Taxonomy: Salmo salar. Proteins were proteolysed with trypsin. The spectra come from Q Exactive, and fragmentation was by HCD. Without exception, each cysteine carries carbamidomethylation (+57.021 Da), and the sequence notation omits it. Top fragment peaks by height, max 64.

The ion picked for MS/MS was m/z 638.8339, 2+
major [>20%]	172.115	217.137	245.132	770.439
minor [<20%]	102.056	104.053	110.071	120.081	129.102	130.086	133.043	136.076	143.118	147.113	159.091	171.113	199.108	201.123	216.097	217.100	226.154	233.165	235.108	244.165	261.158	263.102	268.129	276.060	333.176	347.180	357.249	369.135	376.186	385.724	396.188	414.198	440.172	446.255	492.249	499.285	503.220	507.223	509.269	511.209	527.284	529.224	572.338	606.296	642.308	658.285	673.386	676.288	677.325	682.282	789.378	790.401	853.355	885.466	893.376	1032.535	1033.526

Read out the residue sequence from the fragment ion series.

Precursor m/z = 638.8339, charge = 2+, neutral mass = 1275.653 Da.

y series, read from the C-terminus, starting from water plus a proton (19.018):
y1 147.113: +128.095 = K
y2 244.165: +97.052 = P
y3 357.249: +113.084 = L/I
y5 572.338: +215.089 = possibly N + T, or Q + S
y6 673.386: +101.048 = T
y7 770.439: +97.053 = P
y8 885.466: +115.027 = D
y9 1032.535: +147.069 = F
Last y ion to MH+: 244.13 = possibly F + P, or L/I + M

The b-ion series, read from the N-terminus, with a start of 1.007 (one proton):
b2 245.132: +244.125 = possibly F + P, or L/I + M
b4 507.223: +262.091 = possibly D + F, or M + M

These singly charged ions give only part of the sequence: <244.125>FDPT<215.089>LPK. I and L are not distinguished.

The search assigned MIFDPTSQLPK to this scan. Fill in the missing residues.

244.125 = MI (calculated 244.125)
215.089 = SQ (calculated 215.091)
Total: 1275.653 Da calculated, 1275.653 Da from the precursor.

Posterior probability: 99%
Fragment assignments: [(104.053, "imm(M)"), (120.081, "imm(F)"), (129.102, "y1-H2O"), (130.086, "y1-NH3"), (147.113, "y1"), (171.113, "internal-PT-CO"), (199.108, "internal-PT"), (216.097, "internal-SQ"), (217.137, "a2"), (226.154, "y2-H2O"), (233.165, "internal-IF-CO"), (235.108, "internal-FD-CO"), (244.165, "y2"), (245.132, "b2"), (261.158, "internal-IF"), (263.102, "internal-FD"), (357.249, "y3"), (376.186, "internal-IFD"), (385.724, "y7^2"), (414.198, "internal-PTSQ"), (507.223, "b4"), (527.284, "internal-PTSQL"), (572.338, "y5"), (673.386, "y6"), (770.439, "y7"), (885.466, "y8"), (1032.535, "y9")]